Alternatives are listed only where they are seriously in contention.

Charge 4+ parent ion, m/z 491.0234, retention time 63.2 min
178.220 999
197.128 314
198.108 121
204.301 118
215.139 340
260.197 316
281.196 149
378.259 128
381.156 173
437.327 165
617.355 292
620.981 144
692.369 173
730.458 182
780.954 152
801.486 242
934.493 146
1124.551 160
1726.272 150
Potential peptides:
1. EIVVIHQDPEALK[GG]DIK (0.90)
Formula: C87H145N23O28; Calculated monoisotopic mass: 1960.0629 Da; Precursor mass error: +0.8 ppm; Intensity explained: 34%; Bonds covered: 5 of 15; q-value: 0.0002; Protein: Isoleucine--tRNA ligase, cytoplasmic (IARS1, P41252); Residues: 849-864; Protein's organism: Homo sapiens; Precursor neutral mass: 1960.064 Da
Identified fragments:
178.220 999 n/a
197.128 314 n/a
198.108 121 n/a
204.301 118 n/a
215.139 340 a2
260.197 316 y2
281.196 149 n/a
378.259 128 n/a
381.156 173 n/a
437.327 165 n/a
617.355 292 y4
620.981 144 n/a
692.369 173 n/a
730.458 182 y5
780.954 152 n/a
801.486 242 y6
934.493 146 b8
1124.551 160 n/a
1726.272 150 n/a

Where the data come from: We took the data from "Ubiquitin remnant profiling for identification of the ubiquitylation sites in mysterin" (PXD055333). The biological material was derived from Homo sapiens. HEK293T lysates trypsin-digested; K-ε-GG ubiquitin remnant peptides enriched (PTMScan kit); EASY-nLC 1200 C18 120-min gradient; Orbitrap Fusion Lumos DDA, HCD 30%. Sample conditions: strain: HEK293T; material: cells; genotype: mysterin RING finger and ATPase mutant (H4014N/K2426A/K2775A) overexpression; extract: K-ε-GG ubiquitin remnant peptide enrichment. The peptides result from digestion with trypsin. The measurements used Orbitrap Fusion Lumos as the mass spectrometer and HCD for fragmentation.